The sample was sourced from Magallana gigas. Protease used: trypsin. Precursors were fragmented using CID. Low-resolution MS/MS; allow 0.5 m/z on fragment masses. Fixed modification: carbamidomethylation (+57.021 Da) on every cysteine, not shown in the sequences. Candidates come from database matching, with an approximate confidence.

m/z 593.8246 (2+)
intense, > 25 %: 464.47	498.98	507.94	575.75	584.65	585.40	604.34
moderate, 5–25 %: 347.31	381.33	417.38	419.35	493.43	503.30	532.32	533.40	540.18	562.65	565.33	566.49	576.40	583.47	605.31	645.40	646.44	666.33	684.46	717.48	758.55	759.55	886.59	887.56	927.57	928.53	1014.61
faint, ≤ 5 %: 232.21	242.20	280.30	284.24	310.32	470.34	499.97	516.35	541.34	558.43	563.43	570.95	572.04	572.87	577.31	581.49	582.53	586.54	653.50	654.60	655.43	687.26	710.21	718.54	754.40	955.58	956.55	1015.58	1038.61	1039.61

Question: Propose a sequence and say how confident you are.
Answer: ATSPLITGVDGR (very high, 99%)

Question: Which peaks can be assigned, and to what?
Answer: b3-H2O at 242.20; y3 at 347.31; y9 2+ at 464.47; b5 at 470.34; y10-H2O 2+ at 498.98; y5 at 503.30; y10 2+ at 507.94; y11 2+ at 558.43; b6-H2O at 565.33; b6 at 583.47; prec-H2O 2+ at 584.65; y6 at 604.34; y6 isotope at 605.31; b7 at 684.46; y7 at 717.48; y7 isotope at 718.54; y9 at 927.57; y9 isotope at 928.53; b10 at 955.58; b10 isotope at 956.55; y10 at 1014.61; y10 isotope at 1015.58

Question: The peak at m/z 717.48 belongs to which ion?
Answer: m/z 717.48 is identified as y7, representing the last 7 residues (ITGVDGR), charge 1+.

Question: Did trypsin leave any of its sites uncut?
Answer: Missed cleavages: none.